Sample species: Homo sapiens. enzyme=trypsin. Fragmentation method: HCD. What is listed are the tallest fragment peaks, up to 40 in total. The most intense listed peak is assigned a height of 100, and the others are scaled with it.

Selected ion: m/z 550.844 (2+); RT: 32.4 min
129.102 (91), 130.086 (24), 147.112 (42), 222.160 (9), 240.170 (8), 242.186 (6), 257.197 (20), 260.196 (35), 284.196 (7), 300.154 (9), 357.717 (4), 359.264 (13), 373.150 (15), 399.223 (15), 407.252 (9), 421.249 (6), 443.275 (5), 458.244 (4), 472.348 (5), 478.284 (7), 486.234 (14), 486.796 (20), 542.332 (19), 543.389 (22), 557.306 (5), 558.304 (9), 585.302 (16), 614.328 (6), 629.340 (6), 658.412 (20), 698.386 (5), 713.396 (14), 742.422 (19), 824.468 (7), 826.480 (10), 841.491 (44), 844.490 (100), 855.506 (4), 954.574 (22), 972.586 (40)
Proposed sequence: KKWDALVIK
ID confidence: very high
Modifications: none; Formula: C53H89N13O12; Calculated monoisotopic mass: 1099.6754 Da; Explained intensity: 90%; Bonds covered: 8 of 8; Organism: Homo sapiens; Observed mass: 1099.673 Da; Stretches of unproven order: none
Assigned peaks: 844.490 y7; 129.102 y1-H2O; 841.491 b7; 147.112 y1; 972.586 y8; 260.196 y2; 130.086 y1-NH3; 954.574 b8; 543.389 y5; 658.412 y6; 486.796 y8++; 257.197 b2; 742.422 b6; 542.332 precursor-NH3++; 399.223 int. DALV; 373.150 int. WDA; 486.234 int. WDAL; 359.264 y3; 826.480 y7-H2O; 558.304 b4; 300.154 int. DAL; 240.170 b2-NH3; 824.468 b7-NH3; 284.196 int. ALV; 478.284 y8-NH3++; 629.340 b5; 242.186 y2-H2O; 421.249 b7++; 443.275 b3; 472.348 y4